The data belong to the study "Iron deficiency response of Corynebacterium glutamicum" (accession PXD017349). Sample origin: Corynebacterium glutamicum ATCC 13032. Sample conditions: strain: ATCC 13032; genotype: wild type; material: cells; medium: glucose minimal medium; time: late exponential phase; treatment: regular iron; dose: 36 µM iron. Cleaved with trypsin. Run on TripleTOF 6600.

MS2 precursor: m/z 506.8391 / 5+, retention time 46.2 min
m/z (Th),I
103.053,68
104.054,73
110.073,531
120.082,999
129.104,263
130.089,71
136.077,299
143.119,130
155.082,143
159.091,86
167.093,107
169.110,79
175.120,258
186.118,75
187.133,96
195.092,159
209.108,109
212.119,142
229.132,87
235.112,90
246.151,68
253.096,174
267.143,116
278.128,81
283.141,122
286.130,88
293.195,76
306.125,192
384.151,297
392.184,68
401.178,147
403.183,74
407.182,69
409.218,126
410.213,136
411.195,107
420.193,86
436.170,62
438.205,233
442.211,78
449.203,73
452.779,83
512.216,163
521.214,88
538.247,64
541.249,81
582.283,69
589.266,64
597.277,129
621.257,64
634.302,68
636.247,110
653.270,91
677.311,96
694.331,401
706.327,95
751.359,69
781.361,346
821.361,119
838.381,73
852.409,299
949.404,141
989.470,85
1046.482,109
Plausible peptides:
1. GKDHPGGGDQIFFQGHASPGMYAR 99%
Modified residues: none; Formula: C111H160N34O33S; Matched intensity: 58%; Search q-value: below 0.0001; Protein match: Pyruvate dehydrogenase E1 component (aceE, Q8NNF6); Residues: 149-172; Species: Corynebacterium glutamicum
Identified fragments: imm M at 104.054 | imm H at 110.073 | imm F at 120.082 | imm Y at 136.077 | int PG at 155.082 | y1 at 175.120 | y2-17 at 229.132 | y2 at 246.151 | b3-18 at 283.141 | int PGGGD at 384.151 | y11(3+) at 392.184 | y3 at 409.218 | a4 at 410.213 | b4-18 at 420.193 | b4 at 438.205 | y5 at 597.277 | y6-17 at 677.311 | y6 at 694.331 | b8 at 706.327 | y7 at 781.361 | b9 at 821.361 | y8 at 852.409 | b10 at 949.404 | y9 at 989.470 | y10 at 1046.482